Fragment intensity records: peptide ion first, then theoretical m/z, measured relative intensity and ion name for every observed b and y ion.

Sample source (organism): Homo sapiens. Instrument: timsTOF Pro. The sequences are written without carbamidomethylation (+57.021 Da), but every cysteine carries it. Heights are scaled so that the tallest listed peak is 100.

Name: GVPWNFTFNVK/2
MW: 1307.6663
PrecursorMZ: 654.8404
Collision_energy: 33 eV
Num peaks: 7
254.1499 89 b3
507.2926 46 y4
608.3402 48 y5
755.4086 100 y6
869.4516 39 y7
1055.5309 53 y8
1152.5836 38 y9

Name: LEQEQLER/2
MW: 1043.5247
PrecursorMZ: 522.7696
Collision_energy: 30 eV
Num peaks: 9
243.1339 56 b2
371.1925 39 b3
417.2456 39 y3
545.3042 48 y4
628.2937 34 b5
674.3468 53 y5
802.4053 100 y6
870.4203 29 b7
931.4479 45 y7

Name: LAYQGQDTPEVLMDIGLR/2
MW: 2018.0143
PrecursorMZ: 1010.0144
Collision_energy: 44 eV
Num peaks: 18
345.2245 16 y3
348.1918 71 b3
458.3085 87 y4
476.2504 81 b4
533.2719 83 b5
573.3355 86 y5
661.3304 94 b6
704.3760 100 y6
776.3574 62 b7
817.4600 52 y7
877.4050 61 b8
916.5284 58 y8
1103.5004 24 b10
1142.6238 61 y10
1202.5688 100 b11
1243.6715 40 y11
1486.7570 59 y13
1543.7784 38 y14

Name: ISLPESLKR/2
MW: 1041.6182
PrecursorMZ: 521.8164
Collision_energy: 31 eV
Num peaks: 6
503.3300 24 y4
627.3348 14 b6
632.3726 24 y5
729.4254 100 y6
842.5094 7 y7
929.5414 27 y8

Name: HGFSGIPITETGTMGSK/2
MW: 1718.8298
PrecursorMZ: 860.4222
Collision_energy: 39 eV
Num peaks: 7
429.1881 44 b4
486.2096 72 b5
523.2545 64 y5
599.2936 100 b6
681.3236 40 y7
809.4305 42 b8
1291.6562 42 y13

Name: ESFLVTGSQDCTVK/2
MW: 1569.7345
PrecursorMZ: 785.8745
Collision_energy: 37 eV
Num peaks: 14
364.1503 39 b3
477.2344 100 b4
507.2596 44 y4
576.3028 42 b5
622.2865 28 y5
750.3451 35 y6
821.4039 35 b8
837.3771 24 y7
894.3986 35 y8
995.4462 60 y9
1064.4895 36 b10
1094.5146 26 y10
1207.5988 31 y11
1325.5677 12 b12

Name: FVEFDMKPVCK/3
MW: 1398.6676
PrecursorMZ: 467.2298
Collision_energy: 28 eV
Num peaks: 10
307.1435 55 y2
406.2119 76 y3
503.2646 36 y4
523.2551 58 b4
577.2726 68 y9^2
631.3596 21 y5
762.4001 40 y6
877.4270 100 y7
1024.4955 32 y8
1153.5381 16 y9

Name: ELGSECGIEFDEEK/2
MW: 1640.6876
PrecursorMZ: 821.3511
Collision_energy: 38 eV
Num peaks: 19
243.1339 38 b2
276.1554 22 y2
387.1874 27 b4
405.1980 31 y3
516.2300 8 b5
520.2249 23 y4
667.2933 19 y5
676.2607 47 b6
733.2821 28 b7
796.3359 60 y6
846.3662 22 b8
909.4200 24 y7
966.4415 100 y8
975.4088 9 b9
1122.4772 16 b10
1126.4722 18 y9
1255.5148 9 y10
1342.5468 28 y11
1399.5682 22 y12

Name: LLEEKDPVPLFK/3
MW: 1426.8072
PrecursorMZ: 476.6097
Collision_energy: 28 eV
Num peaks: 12
252.6627 51 y4^2
294.1812 50 y2
407.2653 33 y3
472.2842 76 y8^2
504.3181 33 y4
601.3268 42 y10^2
603.3865 29 y5
700.4392 17 y6
728.3825 46 b6
815.4662 67 y7
825.4352 100 b7
943.5612 12 y8

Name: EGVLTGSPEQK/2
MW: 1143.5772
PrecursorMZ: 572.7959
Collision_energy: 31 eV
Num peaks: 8
275.1714 41 y2
286.1397 33 b3
501.2668 79 y4
588.2988 63 y5
645.3203 62 y6
746.3679 100 y7
859.4520 38 y8
958.5204 34 y9

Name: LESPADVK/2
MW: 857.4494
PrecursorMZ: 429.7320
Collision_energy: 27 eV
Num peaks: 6
243.1339 62 b2
246.1812 100 y2
432.2453 78 y4
529.2980 95 y5
616.3301 71 y6
745.3727 44 y7

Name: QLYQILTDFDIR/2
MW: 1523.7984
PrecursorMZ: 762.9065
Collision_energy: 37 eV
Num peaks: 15
288.2030 87 y2
403.2299 74 y3
405.2133 94 b3
533.2719 56 b4
550.2984 66 y4
646.3559 100 b5
665.3253 48 y5
766.3730 46 y6
879.4570 40 y7
975.5146 26 b8
992.5411 32 y8
1120.5997 40 y9
1237.6100 15 b10
1283.6631 43 y10
1396.7471 33 y11

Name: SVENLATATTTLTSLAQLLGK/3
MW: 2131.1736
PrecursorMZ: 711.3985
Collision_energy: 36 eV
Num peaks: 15
317.2183 100 y3
430.3024 71 y4
465.7846 18 y9^2
543.2773 68 b5
558.3610 77 y5
614.3144 61 b6
629.3981 67 y6
715.3621 53 b7
742.4822 94 y7
786.3992 34 b8
829.5142 92 y8
887.4469 38 b9
930.5619 66 y9
1043.6459 100 y10
1245.7413 60 y12